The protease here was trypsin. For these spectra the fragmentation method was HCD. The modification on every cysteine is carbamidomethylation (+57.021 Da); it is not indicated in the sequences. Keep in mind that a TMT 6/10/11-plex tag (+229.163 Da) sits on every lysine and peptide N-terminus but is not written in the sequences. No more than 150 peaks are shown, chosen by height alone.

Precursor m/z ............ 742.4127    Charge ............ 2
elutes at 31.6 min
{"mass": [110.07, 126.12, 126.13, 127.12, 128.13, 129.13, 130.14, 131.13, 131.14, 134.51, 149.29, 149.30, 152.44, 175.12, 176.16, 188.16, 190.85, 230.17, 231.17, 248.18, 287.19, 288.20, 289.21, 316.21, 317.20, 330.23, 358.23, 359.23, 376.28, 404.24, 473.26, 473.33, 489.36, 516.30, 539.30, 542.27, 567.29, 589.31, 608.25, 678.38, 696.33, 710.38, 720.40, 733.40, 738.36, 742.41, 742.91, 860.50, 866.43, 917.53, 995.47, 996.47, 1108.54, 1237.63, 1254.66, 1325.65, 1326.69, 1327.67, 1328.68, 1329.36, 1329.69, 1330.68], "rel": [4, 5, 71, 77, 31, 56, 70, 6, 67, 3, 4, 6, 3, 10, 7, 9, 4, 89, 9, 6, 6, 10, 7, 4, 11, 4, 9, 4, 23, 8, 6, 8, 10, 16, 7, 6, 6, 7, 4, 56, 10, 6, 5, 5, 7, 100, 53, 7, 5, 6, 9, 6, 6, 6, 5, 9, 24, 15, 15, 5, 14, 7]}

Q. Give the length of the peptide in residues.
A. 9 amino acid residues.

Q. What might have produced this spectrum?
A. SSYGNQELK
P(correct): 99%

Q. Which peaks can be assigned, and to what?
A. 126.12 reporter ion, 126.13 reporter ion, 127.12 reporter ion, 128.13 reporter ion, 129.13 reporter ion, 130.14 reporter ion, 131.14 reporter ion, 230.17 cleaved tag, 231.17 cleaved tag isotope, 317.20 b1+, 376.28 y1+, 404.24 b2+, 489.36 y2+, 539.30 a3+, 567.29 b3+, 733.40 prec-H2O++, 738.36 b5+, 742.41 prec++, 742.91 prec++ isotope, 860.50 y5+, 866.43 b6+, 917.53 y6+, 995.47 b7+, 996.47 b7+ isotope, 1108.54 b8+

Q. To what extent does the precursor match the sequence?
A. Error +1.6 ppm vs. calculated m/z 742.4115.

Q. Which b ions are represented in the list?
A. b1, b2, b3, b5, b6, b7 and b8.